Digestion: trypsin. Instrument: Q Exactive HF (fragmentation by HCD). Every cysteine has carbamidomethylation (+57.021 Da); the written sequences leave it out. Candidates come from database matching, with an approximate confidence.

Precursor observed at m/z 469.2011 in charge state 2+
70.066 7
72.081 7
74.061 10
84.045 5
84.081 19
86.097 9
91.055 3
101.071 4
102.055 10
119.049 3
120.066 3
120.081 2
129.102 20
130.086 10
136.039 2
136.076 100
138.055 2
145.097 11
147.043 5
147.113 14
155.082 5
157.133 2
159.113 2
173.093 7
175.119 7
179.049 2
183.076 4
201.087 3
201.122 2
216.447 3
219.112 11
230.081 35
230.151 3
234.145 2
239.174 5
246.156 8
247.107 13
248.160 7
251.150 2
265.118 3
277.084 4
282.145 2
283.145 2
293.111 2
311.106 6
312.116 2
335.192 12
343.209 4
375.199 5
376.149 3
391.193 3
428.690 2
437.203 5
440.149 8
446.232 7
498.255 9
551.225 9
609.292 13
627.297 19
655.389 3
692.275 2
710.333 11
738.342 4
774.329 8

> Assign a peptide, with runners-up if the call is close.
YM[Oxidation]EYSTK 99%

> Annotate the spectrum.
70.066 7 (n/a)
72.081 7 (n/a)
74.061 10 (immonium T)
84.045 5 (immonium E-H2O)
84.081 19 (immonium K-NH3)
86.097 9 (n/a)
91.055 3 (n/a)
101.071 4 (n/a)
102.055 10 (immonium E)
119.049 3 (n/a)
120.066 3 (n/a)
120.081 2 (n/a)
129.102 20 (y1-H2O)
130.086 10 (y1-NH3)
136.039 2 (n/a)
136.076 100 (immonium Y)
138.055 2 (n/a)
145.097 11 (n/a)
147.043 5 (n/a)
147.113 14 (y1)
155.082 5 (n/a)
157.133 2 (n/a)
159.113 2 (n/a)
173.093 7 (n/a)
175.119 7 (n/a)
179.049 2 (n/a)
183.076 4 (n/a)
201.087 3 (n/a)
201.122 2 (n/a)
216.447 3 (n/a)
219.112 11 (n/a)
230.081 35 (n/a)
230.151 3 (y2-H2O)
234.145 2 (n/a)
239.174 5 (n/a)
246.156 8 (n/a)
247.107 13 (b2-CH4SO)
248.160 7 (y2)
251.150 2 (n/a)
265.118 3 (internal-EY-CO)
277.084 4 (internal-M[Oxidation]E)
282.145 2 (n/a)
283.145 2 (n/a)
293.111 2 (internal-EY)
311.106 6 (b2)
312.116 2 (n/a)
335.192 12 (y3)
343.209 4 (n/a)
375.199 5 (n/a)
376.149 3 (b3-CH4SO)
391.193 3 (n/a)
428.690 2 (n/a)
437.203 5 (parent-CH4SO 2+)
440.149 8 (b3)
446.232 7 (n/a)
498.255 9 (y4)
551.225 9 (n/a)
609.292 13 (y5-H2O)
627.297 19 (y5)
655.389 3 (n/a)
692.275 2 (n/a)
710.333 11 (y6-CH4SO)
738.342 4 (n/a)
774.329 8 (y6)

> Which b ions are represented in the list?
b2 and b3.

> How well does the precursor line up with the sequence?
Calc. m/z 469.2022, error -2.4 ppm.